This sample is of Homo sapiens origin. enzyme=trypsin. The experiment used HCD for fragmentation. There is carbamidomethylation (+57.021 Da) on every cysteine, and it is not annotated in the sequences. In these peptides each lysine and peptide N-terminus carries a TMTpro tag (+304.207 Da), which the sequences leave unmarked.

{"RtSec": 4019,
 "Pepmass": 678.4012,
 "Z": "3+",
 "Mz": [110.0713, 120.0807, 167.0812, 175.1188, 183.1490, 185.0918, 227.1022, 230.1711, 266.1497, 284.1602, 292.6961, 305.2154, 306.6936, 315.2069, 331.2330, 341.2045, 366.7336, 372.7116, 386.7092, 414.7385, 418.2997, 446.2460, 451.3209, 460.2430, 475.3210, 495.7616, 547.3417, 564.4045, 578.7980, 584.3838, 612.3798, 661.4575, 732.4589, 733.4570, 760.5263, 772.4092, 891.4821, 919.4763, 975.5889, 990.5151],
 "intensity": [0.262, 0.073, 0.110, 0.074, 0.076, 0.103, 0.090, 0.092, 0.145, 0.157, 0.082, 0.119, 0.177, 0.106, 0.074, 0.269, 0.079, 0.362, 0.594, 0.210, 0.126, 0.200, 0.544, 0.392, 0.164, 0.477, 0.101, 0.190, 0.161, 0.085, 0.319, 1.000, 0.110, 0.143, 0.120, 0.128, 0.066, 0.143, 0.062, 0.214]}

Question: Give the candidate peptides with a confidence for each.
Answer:
- LGHCFAPSVVPLK (high, 99%)

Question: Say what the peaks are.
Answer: 661.4575 is y3, 386.7092 is b4 2+, 451.3209 is y1, 495.7616 is b6 2+, 460.2430 is b5 2+, 612.3798 is b3, 110.0713 is imm. H, 990.5151 is b6, 564.4045 is y2, 306.6936 is b3 2+, 475.3210 is b2, 578.7980 is b8-H2O 2+, 284.1602 is int(PSV), 266.1497 is int(PSV-H2O), 919.4763 is b5, 772.4092 is b4, 418.2997 is b1, 760.5263 is y4, 305.2154 is cleaved tag, 167.0812 is int(PS-H2O), 185.0918 is int(PS), 584.3838 is a3, 331.2330 is y3 2+, 120.0807 is imm. F, 891.4821 is a5

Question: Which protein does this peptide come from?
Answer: Ras GTPase-activating-like protein IQGAP3 (IQGAP3, Q86VI3), residues 71 to 83.

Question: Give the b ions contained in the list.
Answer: b1, b2, b3, b4, b5 and b6.